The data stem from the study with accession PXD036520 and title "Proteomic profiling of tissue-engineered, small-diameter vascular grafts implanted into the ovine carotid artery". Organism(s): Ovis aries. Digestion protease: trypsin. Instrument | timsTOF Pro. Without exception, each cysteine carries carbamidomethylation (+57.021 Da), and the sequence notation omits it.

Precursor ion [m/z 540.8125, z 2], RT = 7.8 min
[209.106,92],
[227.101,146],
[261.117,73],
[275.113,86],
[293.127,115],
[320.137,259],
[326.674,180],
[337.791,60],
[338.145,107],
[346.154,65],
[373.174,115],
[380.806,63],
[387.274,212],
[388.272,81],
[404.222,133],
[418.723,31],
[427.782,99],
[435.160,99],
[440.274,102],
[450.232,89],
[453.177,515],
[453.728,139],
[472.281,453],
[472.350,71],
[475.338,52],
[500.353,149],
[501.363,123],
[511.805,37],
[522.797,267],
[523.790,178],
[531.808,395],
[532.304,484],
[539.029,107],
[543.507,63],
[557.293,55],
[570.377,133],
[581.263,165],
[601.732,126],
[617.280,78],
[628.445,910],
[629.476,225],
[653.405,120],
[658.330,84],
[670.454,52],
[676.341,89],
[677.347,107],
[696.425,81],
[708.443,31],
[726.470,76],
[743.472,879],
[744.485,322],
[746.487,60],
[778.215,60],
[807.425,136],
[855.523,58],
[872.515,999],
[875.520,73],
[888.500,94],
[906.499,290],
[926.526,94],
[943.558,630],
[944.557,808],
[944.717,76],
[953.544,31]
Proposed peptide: HAEDKLIVR [confident]
Mods: none; Molecular formula: C47H81N15O14; Calculated monoisotopic mass: 1079.6087 Da; Intensity explained: 59%; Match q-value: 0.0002; Protein's organism: Ovis aries; Neutral mass: 1079.610 Da
Ion assignments:
  387.274 y3 +IVR
  500.353 y4 +L
  628.445 y5 +K
  743.472 y6 +D
  872.515 y7 +E
  943.558 y8 +A
  472.281 y8++
  209.106 b2 +HA
  338.145 b3 +E
  453.177 b4 +D
  581.263 b5 +K
  807.425 b7 +LI
  404.222 b7++
  906.499 b8 +V
  926.526 y8-NH3
  320.137 b3-H2O
  435.160 b4-H2O
  676.341 b6-H2O
  888.500 b8-H2O
  531.808 prec-H2O++
  532.304 prec-NH3++